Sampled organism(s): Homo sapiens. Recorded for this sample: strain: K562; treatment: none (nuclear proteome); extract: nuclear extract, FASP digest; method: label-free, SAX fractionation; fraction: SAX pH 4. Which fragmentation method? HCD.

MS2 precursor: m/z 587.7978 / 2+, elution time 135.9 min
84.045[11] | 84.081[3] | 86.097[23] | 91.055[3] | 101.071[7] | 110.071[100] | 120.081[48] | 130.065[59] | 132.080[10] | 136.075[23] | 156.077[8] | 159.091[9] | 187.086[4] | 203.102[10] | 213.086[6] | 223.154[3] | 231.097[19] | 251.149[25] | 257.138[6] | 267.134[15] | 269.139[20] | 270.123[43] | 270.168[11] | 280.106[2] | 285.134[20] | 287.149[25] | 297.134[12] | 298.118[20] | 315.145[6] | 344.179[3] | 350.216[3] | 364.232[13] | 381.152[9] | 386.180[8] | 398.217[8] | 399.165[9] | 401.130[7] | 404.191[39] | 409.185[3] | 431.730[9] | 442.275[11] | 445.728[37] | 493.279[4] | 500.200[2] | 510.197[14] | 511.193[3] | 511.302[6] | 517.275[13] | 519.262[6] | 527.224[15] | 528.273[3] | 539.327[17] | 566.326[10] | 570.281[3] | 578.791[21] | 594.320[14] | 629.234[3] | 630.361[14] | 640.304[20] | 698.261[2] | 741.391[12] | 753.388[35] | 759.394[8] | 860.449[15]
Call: QWTEILHFT
Confidence: 0.99
PTMs: none | Chemical formula: C56H79N13O15 | Theoretical neutral mass: 1173.5819 Da | Explained intensity: 69% | Source protein: Pre-mRNA-processing factor 19 (PRPF19, Q9UMS4) | Taxon: Homo sapiens | Precursor neutral mass: 1173.581 Da | Residues the ladder does not order: Q1-W2
Fragment ions:
* 84.045 = immonium E-H2O
* 86.097 = immonium L/I
* 101.071 = a1
* 110.071 = immonium H
* 120.081 = immonium F
* 159.091 = immonium W
* 203.102 = internal-TE-CO
* 213.086 = internal-TE-H2O
* 223.154 = internal-LH-CO
* 231.097 = internal-TE
* 251.149 = internal-LH
* 257.138 = internal-HF-CO
* 267.134 = y2
* 285.134 = internal-HF
* 287.149 = a2
* 297.134 = b2-H2O
* 298.118 = b2-NH3
* 315.145 = b2
* 344.179 = internal-TEI
* 364.232 = internal-ILH
* 386.180 = y3-H2O
* 398.217 = internal-LHF
* 399.165 = b3-NH3
* 404.191 = y3
* 445.728 = b7-H2O(2+)
* 493.279 = internal-EILH
* 511.302 = internal-ILHF
* 517.275 = y4
* 519.262 = b8-H2O(2+)
* 527.224 = b4-H2O
* 528.273 = b8(2+)
* 578.791 = precursor-H2O(2+)
* 630.361 = y5
* 640.304 = b5-H2O
* 741.391 = y6-H2O
* 753.388 = b6-H2O
* 759.394 = y6
* 860.449 = y7